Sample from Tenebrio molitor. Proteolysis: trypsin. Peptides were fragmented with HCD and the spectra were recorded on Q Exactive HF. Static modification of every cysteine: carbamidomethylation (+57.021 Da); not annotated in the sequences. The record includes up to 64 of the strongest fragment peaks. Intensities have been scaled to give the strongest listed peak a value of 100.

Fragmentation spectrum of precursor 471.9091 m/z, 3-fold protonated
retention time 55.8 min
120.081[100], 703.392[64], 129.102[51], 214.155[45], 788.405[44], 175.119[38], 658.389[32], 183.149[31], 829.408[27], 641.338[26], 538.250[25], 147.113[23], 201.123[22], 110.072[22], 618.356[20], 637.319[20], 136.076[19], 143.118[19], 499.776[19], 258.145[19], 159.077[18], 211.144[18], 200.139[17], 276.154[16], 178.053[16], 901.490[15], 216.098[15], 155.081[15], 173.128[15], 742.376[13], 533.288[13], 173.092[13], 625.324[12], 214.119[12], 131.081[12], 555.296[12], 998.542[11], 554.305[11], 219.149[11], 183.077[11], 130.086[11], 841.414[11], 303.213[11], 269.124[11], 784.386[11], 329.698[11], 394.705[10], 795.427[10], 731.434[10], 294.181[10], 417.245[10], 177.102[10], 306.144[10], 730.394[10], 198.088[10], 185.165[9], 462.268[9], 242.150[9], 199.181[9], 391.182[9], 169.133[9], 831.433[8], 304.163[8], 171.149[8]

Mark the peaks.
y1 = 175.119 | y2 = 304.163 | y3 = 417.245 | y4 = 554.305 | y5 = 641.338 | y6 = 788.405 | y6 2+ = 394.705 | y7 = 901.490 | y8 = 998.542 | y8 2+ = 499.776 | y9-NH3 2+ = 555.296 | b2-H2O = 183.077 | a2 = 173.092 | immonium H = 110.072 | immonium F = 120.081

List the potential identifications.
1) EASQPLFSHLER (99%)

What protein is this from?
CLIC N-terminal domain-containing protein (GEV33_009760, A0A8J6HG63), residues 147 to 158.

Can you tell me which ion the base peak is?
The ion immonium F gives the peak at m/z 120.081; it corresponds to the immonium ion of phenylalanine.

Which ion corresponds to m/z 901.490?
The annotation at m/z 901.490 is y7, which stands for the last 7 residues (LFSHLER), charge 1+.

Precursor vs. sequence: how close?
The error is +0.5 ppm relative to the theoretical m/z of 471.9089.